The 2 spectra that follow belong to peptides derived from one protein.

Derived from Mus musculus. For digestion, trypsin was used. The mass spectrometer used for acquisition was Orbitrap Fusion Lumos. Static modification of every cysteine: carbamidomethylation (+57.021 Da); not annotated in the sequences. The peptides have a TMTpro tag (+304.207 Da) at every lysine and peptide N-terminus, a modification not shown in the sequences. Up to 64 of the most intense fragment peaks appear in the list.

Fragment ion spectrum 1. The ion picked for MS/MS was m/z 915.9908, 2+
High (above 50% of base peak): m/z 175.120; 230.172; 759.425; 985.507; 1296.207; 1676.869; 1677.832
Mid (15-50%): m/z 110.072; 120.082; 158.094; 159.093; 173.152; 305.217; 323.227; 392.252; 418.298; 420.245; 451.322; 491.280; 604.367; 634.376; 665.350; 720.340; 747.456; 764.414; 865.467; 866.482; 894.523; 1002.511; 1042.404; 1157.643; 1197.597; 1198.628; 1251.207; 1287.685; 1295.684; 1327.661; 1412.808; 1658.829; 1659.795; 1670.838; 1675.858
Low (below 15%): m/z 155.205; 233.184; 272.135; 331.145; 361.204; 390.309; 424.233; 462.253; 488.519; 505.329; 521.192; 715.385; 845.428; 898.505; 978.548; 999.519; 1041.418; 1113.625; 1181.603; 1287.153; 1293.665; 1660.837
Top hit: SLELFFATSQNNR
Assignment confidence: 99%
Fragment annotation: {"imm(F)": 120.082, "y1-NH3": 158.094, "y1": 175.120, "y2-NH3": 272.135, "intact tag": 305.217, "b1": 392.252, "b2": 505.329, "b3": 634.376, "b4": 747.456, "b5": 894.523, "y10": 1197.597}

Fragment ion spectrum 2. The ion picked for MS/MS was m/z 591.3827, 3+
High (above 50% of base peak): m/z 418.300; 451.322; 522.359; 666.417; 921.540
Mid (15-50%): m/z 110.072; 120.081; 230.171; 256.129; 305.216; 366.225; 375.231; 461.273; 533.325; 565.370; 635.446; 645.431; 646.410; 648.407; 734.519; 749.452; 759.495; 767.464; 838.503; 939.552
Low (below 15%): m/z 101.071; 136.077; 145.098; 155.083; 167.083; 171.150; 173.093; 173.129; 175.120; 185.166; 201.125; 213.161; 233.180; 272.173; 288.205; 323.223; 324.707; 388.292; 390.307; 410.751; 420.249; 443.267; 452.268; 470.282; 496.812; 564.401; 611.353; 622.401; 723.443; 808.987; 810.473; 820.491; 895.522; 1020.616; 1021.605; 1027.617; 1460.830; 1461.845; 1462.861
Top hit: IFTTATVVLAK
Assignment confidence: 99%
Fragment annotation: {"imm(F)": 120.081, "int. TA-CO": 145.098, "int. TA-H2O": 155.083, "int. TA": 173.093, "int. TV-CO": 173.129, "int. VL-CO": 185.166, "int. TV": 201.125, "int. VL": 213.161, "intact tag": 305.216, "a1": 390.307, "b1": 418.300, "y1": 451.322, "y2": 522.359, "b2": 565.370, "y3": 635.446, "b3-H2O": 648.407, "b3": 666.417, "y4": 734.519, "b4-H2O": 749.452, "b4": 767.464, "b5-H2O": 820.491, "b5": 838.503, "b6-H2O": 921.540, "b6": 939.552, "b7-H2O": 1020.616}

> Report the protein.
Ras-specific guanine nucleotide-releasing factor 2 (Rasgrf2, P70392).

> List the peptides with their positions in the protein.
IFTTATVVLAK (671-681), SLELFFATSQNNR (697-709).

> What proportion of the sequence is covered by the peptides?
Out of 1189 residues, 24; that is 2%.